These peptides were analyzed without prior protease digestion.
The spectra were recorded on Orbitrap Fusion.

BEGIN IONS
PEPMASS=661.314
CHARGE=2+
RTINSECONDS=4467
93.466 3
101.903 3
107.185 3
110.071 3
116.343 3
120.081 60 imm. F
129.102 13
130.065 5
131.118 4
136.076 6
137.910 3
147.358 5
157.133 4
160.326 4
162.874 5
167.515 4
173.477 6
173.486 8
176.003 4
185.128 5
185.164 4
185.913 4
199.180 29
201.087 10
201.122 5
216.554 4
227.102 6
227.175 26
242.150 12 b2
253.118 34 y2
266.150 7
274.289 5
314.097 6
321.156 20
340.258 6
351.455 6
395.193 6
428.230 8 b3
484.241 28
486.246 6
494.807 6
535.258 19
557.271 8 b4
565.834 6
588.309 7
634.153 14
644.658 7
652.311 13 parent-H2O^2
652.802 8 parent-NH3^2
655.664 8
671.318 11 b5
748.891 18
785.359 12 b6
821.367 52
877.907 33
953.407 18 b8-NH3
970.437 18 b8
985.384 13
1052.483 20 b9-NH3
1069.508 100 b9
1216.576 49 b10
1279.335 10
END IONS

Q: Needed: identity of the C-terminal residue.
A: S, serine.

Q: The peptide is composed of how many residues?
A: 11 residues long.

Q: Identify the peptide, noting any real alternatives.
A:
- IQWENNGQVFS (prob. 0.99)